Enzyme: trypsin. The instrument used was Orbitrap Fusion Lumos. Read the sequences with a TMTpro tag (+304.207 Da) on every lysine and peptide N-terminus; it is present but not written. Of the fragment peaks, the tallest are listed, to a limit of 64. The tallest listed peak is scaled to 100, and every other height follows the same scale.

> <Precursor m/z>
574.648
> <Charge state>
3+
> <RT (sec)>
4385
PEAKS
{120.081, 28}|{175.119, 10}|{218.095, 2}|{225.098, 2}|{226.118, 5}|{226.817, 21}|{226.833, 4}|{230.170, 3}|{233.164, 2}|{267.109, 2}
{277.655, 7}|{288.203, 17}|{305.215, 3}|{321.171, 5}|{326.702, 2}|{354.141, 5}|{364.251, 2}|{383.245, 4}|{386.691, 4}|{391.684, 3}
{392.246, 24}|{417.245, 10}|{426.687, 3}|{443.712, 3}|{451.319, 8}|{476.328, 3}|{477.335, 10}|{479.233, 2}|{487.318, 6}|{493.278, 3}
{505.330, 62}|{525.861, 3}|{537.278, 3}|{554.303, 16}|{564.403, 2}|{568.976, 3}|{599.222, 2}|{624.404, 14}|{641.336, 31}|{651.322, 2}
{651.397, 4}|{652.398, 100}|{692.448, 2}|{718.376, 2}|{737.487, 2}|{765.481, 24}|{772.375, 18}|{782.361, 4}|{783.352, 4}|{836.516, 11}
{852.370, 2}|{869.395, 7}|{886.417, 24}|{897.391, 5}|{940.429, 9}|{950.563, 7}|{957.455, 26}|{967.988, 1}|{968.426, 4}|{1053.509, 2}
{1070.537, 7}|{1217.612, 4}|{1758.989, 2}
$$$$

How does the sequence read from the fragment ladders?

Neutral mass 1720.922 Da (precursor m/z 574.648, 3+).

y ions: C-terminus first, starting mass water plus a proton (19.018):
y1 175.119: +156.101 = R
y2 288.203: +113.084 = L/I
y3 417.245: +129.042 = E
y4 554.303: +137.058 = H
y5 641.336: +87.033 = S
y6 772.375: +131.039 = M
y7 886.417: +114.042 = N
y8 957.455: +71.038 = A
y9 1070.537: +113.082 = L/I
y10 1217.612: +147.075 = F
From the final y ion to the full peptide (MH+): 504.32 = a gap that may be L/I + S, or T + V, after taking off the terminal +304.21 (this step gives no order)

Start at 1.007 (a proton) and follow the b series from the N-terminus:
b1 392.246: +391.239 = S with the terminal +304.21
b2 505.330: +113.084 = L/I
b3 652.398: +147.068 = F
b4 765.481: +113.083 = L/I
b5 836.516: +71.035 = A
b6 950.563: +114.047 = N

Sequence matched: SLFLANMSHEIR (theoretical mass 1720.926 Da). The ladders do not distinguish L from I.

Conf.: 99%
Fragment annotation:
mz,ion
120.081,immonium F
175.119,y1
225.098,internal-SH
267.109,internal-HE
277.655,y4++
288.203,y2
305.215,intact tag
321.171,y5++
354.141,internal-SHE
364.251,a1
386.691,y6++
392.246,b1
417.245,y3
443.712,y7++
477.335,a2
479.233,y8++
487.318,b2-H2O
505.330,b2
537.278,y4-NH3
554.303,y4
568.976,prec-NH3+++
624.404,a3
641.336,y5
652.398,b3
737.487,a4
765.481,b4
772.375,y6
836.516,b5
869.395,y7-NH3
886.417,y7
940.429,y8-NH3
950.563,b6
957.455,y8
1053.509,y9-NH3
1070.537,y9
1217.612,y10